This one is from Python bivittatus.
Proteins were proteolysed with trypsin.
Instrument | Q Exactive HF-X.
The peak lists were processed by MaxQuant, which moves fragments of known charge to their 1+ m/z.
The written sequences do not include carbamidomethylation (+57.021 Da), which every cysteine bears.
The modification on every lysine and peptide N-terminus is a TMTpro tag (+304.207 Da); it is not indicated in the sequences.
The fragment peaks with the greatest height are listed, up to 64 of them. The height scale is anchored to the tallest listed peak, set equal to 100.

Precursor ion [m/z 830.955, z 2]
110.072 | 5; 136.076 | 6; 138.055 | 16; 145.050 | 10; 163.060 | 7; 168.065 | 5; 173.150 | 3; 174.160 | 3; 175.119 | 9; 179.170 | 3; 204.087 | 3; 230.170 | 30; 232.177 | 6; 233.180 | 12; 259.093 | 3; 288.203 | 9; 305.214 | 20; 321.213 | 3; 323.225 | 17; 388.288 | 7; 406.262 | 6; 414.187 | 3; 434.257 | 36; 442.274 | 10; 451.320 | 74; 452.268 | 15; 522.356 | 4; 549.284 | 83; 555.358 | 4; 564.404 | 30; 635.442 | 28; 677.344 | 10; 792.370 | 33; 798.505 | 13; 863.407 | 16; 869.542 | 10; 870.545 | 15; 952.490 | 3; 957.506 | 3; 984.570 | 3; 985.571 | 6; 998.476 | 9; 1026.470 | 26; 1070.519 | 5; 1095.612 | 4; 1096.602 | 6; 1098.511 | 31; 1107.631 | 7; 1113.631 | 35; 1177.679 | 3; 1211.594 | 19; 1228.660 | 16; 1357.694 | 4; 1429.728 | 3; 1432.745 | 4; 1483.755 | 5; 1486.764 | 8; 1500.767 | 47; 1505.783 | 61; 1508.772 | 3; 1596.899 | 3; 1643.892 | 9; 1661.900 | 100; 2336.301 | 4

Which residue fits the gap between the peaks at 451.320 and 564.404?
Delta = 113.084; match: leucine or isoleucine (L/I) (residue mass 113.084).

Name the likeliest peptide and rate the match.
EDQDAYAIK, 99%

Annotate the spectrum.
[(451.320, "y1"), (564.404, "y2"), (635.442, "y3"), (798.505, "y4"), (869.542, "y5"), (984.570, "y6"), (434.257, "b1"), (549.284, "b2"), (677.344, "b3"), (792.370, "b4"), (863.407, "b5"), (1026.470, "b6"), (406.262, "a1"), (998.476, "a6"), (136.076, "imm Y"), (305.214, "intact tag")]

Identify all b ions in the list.
b1, b2, b3, b4, b5 and b6.